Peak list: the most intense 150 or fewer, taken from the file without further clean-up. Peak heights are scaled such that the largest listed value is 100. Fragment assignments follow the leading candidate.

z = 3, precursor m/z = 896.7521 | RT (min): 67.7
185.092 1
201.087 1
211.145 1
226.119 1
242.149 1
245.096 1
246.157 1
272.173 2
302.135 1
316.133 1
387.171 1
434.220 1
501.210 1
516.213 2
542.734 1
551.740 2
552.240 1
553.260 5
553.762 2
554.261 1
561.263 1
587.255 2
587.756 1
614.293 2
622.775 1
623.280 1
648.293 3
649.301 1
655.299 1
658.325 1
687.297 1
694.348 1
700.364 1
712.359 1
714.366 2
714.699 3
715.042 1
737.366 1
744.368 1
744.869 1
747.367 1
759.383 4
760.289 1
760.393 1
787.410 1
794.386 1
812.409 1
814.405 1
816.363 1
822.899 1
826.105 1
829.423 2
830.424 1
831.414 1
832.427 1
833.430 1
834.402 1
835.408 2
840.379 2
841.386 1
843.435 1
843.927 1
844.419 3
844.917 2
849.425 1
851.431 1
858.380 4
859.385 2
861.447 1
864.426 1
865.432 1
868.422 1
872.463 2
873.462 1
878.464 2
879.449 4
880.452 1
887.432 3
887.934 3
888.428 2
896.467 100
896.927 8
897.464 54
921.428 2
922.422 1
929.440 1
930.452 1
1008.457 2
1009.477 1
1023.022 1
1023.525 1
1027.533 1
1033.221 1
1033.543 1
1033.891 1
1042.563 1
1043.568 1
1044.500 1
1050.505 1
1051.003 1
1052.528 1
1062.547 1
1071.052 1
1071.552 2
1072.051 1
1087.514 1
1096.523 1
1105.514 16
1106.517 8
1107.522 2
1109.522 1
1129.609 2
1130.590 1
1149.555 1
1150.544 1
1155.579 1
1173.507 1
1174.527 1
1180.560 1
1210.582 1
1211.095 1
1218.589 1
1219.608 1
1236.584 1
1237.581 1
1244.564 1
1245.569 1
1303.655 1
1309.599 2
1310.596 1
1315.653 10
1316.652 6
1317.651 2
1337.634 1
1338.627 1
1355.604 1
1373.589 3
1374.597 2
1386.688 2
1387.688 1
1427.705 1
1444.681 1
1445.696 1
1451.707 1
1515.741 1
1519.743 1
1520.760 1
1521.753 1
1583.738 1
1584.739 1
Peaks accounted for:
y2	246.157
y5	561.263
y6	648.293
y7	747.367
y8	834.402
y9	921.428
y10	1008.457
y11	1105.514
y11 2+	553.260
y12	1218.589
y13	1315.653
y13 2+	658.325
y14	1444.681
y15	1515.741
b2	201.087
b4	501.210
b5	614.293
b7	858.380
b9 2+	551.740
b10	1173.507
b10 2+	587.255
b11 2+	622.775
b12	1373.589
b12 2+	687.297
b14	1583.738
y6-NH3 2+	316.133
y11-H2O	1087.514
b7-CH4SO	794.386
b7-H2O	840.379
b9-H2O 2+	542.734
internal-PS	185.092
internal-LP	211.145
internal-PM(+15.99)	245.096
internal-PM(+15.99)AA	387.171
internal-PM(+15.99)AAE	516.213
b9 2+ isotope	552.240
y11 2+ isotope	553.762
y11 2+ 2nd isotope	554.261
b10 2+ isotope	587.756
b11 2+ isotope	623.280
y6 isotope	649.301
b7-H2O isotope	841.386
b7 isotope	859.385
y11 isotope	1106.517
y11 2nd isotope	1107.522
y13 isotope	1316.652
y13 2nd isotope	1317.651
b12 isotope	1374.597
y14 isotope	1445.696
b14 isotope	1584.739
Call: EAYHLPM(+15.99)PM(+15.99)AAEPLPSSSVSGEEAR (firm, 98%)
Modifications: oxidation on M7 and oxidation on M9
Calculated monoisotopic mass: 2687.2207 Da
Mass error: +5.1 ppm
Intensity explained: 28%
Backbone bonds with an ion: 17 of 24
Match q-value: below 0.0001
Protein: Histone-lysine N-methyltransferase SETD1A (SETD1A, O15047)
Location: 746-770
Precursor neutral mass: 2687.234 Da

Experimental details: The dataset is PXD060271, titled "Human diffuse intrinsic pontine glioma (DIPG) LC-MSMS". Sample origin: Homo sapiens. Digestion was done with trypsin. The instrument in this experiment was Q Exactive HF; ions were fragmented by HCD.